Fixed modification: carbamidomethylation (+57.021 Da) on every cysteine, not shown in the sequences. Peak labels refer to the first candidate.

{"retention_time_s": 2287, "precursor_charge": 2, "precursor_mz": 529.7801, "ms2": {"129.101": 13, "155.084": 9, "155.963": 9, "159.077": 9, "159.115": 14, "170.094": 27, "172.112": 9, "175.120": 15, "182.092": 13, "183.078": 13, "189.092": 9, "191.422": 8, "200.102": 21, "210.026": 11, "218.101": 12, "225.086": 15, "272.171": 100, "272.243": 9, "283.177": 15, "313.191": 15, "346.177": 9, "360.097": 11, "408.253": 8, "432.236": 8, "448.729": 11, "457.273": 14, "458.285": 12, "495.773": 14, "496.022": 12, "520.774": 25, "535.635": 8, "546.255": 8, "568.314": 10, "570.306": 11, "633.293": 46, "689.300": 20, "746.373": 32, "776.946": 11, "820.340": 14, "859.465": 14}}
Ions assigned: 175.120 [y1 +R] | 346.177 [y3 +NG] | 546.255 [y5 +AE] | 633.293 [y6 +S] | 746.373 [y7 +I] | 859.465 [y8 +L] | 200.102 [b2 +QA] | 313.191 [b3 +L] | 182.092 [b2-H2O] | 183.078 [b2-NH3] | 408.253 [b4-H2O] | 520.774 [precursor-H2O^2]
Possible sequences:
  QALISAENGR | near certain
Modifications: none
Formula: C43H75N15O16
Calculated monoisotopic mass: 1057.5516 Da
Matched intensity: 34%
Cleavages seen: 6 of 9
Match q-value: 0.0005
Stretches of unproven order: Q1-A2, A6-E7, N8-G9

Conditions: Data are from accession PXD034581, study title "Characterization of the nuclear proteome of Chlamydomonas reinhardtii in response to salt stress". The analysed material came from Chlamydomonas reinhardtii. The sample: strain: CC-503 cw92 mt+; material: cells; extract: nuclear proteins; medium: TAP medium; time: 24 h. The protein sample was treated with trypsin for digestion. The instrument in this experiment was maXis.